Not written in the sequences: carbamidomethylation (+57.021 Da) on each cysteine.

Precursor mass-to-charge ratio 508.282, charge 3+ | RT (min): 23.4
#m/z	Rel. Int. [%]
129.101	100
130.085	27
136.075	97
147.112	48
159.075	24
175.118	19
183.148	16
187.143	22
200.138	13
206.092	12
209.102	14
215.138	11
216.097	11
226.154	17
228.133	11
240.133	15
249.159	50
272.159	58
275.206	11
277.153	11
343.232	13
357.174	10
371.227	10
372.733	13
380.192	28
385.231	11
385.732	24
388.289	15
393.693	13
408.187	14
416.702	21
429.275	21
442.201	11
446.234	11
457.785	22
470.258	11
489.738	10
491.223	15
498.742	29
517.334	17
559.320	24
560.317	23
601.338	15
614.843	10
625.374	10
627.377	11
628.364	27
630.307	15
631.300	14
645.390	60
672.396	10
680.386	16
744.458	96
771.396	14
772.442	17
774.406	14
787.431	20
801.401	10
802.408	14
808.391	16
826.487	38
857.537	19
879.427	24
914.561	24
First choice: YLEKYPKAVFHK
Conf.: firm, 99%
Other contenders: none
PTMs: none
Chemical formula: C75H111N17O17
Theoretical neutral mass: 1521.8344 Da
Share of listed intensity explained: 31%
Cleavages seen: 6 of 11
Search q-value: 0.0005
Residues the ladder does not order: K4-Y5, P6-K7, A8-H11
Ion assignments: 147.112 = y1 +K, 601.338 = y5, 826.487 = y7 +PK, 559.320 = y9^2+ +KY, 680.386 = y11^2+ +LE, 277.153 = b2 +YL, 129.101 = y1-18, 130.085 = y1-17, 614.843 = y10-18^2+, 249.159 = a2, 371.227 = internal-LEK, 136.075 = immonium Y

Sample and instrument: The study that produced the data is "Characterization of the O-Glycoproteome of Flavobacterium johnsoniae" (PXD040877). The sample originates from Flavobacterium johnsoniae UW101. Sample conditions: strain: UW101; material: soluble fraction; extract: SDS-PAGE gel bands, trypsin digest. Protein cleavage by trypsin. Measurements were performed with Orbitrap Fusion Lumos as the instrument.